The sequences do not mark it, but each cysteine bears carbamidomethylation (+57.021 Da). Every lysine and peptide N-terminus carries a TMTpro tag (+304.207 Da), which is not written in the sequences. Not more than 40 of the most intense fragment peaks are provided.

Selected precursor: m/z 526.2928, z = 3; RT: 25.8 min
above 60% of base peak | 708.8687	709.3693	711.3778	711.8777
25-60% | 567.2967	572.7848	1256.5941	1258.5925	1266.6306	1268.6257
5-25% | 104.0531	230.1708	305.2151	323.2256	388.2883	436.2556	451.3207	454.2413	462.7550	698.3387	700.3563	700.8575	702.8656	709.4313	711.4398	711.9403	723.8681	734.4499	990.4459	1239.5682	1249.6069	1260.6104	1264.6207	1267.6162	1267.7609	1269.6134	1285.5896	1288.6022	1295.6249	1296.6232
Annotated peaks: 451.3207 y1 +K | 436.2556 b1 +M | 567.2967 b2 +M | 698.3387 b3 +M | 734.4499 y4-NH3 | 104.0531 immonium M | 305.2151 whole tag
Peptide candidates:
1. MMMQSGRK | 90%
Modifications: only the fixed ones
Molecular formula: C53[13C]14H119N15[15N]4O17S3
Error: +1.3 ppm
Intensity explained: 12%
Backbone bonds with an ion: 4 of 7
Observed mass: 1575.857 Da
Order not fixed by the main ion series: Q4-R7

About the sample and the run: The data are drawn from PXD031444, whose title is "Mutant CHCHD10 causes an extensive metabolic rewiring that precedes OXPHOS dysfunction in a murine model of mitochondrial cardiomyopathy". In terms of species, the sample is from Mus musculus. Proteolysis was carried out with trypsin. Fragmentation by HCD; spectra measured on Orbitrap Fusion Lumos.